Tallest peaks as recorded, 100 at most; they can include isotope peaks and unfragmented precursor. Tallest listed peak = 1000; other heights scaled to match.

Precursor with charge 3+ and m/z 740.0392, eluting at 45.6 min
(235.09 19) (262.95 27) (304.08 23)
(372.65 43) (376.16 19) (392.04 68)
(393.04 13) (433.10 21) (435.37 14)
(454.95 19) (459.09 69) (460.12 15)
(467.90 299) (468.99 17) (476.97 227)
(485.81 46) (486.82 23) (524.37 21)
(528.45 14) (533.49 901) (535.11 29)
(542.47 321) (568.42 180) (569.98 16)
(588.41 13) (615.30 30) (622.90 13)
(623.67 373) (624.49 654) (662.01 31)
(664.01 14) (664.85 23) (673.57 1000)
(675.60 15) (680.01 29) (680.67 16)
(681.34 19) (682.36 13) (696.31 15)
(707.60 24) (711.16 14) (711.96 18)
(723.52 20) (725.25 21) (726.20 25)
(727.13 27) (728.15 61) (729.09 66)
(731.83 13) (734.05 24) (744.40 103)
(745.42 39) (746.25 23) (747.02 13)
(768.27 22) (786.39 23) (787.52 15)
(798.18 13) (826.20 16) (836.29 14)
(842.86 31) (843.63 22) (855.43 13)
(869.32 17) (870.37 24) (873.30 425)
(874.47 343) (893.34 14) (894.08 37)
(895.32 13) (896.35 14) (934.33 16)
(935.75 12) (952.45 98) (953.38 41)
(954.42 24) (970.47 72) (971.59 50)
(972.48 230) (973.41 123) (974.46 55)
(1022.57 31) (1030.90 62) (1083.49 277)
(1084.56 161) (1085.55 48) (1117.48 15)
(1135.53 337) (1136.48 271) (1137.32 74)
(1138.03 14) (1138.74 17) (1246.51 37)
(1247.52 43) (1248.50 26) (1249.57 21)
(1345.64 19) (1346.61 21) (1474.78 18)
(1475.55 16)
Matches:
#1 [TMT6plex]-DGGPPDTTIYVEPITEER, probability 0.99
Modified residues: a TMT 6/10/11-plex tag on the N-terminus
Chemical formula: C94[13C]4H153N22[15N]O35
Calculated monoisotopic mass: 2217.1004 Da
Precursor error: -2.1 ppm
Share of listed intensity explained: 63%
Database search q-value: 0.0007
Taxon: Homo sapiens
Stretches of unproven order: D1-G3, P4-D6
Matched peaks:
- b11²⁺, 673.57
- b9-H2O²⁺, 533.49
- y7, 873.30
- b10²⁺, 623.67
- y9, 1135.53
- b9²⁺, 542.47
- b9, 1083.49
- y9 13C, 1136.48
- y8, 972.48
- y9²⁺, 568.42
- b9 13C, 1084.56
- y8 13C, 973.41
- y6, 744.40
- b8-H2O, 952.45
- b8, 970.47
- b3, 459.09
- b8 13C, 971.59
- y6²⁺, 372.65
- b8-H2O 13C, 953.38
- y6 13C, 745.42
- b10, 1246.51
- b14²⁺, 842.86
- b17²⁺, 1022.57
- y2, 304.08
- b13²⁺, 786.39
- b6, 768.27
- y3, 433.10
- b11, 1345.64
- b3 13C, 460.12

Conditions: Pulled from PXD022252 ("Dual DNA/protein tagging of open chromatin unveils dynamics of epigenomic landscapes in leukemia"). Organism of origin: Homo sapiens. Experimental condition: material: nuclear lysate; extract: streptavidin enrichment of biotin-tagged chromatin proteins. Protease for the digest: trypsin. For these measurements the instrument was LTQ Orbitrap and fragmentation was done by CID. Low-resolution MS/MS; allow 0.5 m/z on fragment masses.